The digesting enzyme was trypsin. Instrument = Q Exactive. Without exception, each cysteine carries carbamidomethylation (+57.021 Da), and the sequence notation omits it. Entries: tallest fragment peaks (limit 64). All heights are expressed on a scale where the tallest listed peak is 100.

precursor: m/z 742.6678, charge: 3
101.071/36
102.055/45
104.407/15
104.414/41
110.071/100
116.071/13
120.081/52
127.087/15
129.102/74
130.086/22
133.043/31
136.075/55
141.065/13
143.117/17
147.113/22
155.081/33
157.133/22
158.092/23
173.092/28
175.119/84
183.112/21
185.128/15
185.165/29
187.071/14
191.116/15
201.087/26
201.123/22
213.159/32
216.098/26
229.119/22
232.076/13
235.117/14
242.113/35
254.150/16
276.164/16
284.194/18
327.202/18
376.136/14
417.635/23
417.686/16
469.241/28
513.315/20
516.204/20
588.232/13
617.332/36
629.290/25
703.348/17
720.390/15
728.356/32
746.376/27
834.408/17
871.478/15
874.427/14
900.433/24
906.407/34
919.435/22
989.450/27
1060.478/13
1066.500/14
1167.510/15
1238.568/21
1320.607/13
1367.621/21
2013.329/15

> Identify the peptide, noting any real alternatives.
RDDEIVTACLM[Oxidation]CEGGQVTR [very high]

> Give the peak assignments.
| m/z | ion |
|---|---|
| 175.119 | y1 +R |
| 276.164 | y2 +T |
| 617.332 | y6 |
| 746.376 | y7 +E |
| 906.407 | y8 +C |
| 516.204 | b4 |
| 629.290 | b5 +I |
| 728.356 | b6 +V |
| 900.433 | b8 +TA |
| 1060.478 | b9 +C |
| 1320.607 | b11 +LM[Oxidation] |
| 158.092 | y1-NH3 |
| 989.450 | y9-CH4SO |
| 101.071 | imm(Q) |
| 102.055 | imm(E) |
| 133.043 | imm(C(cam)) |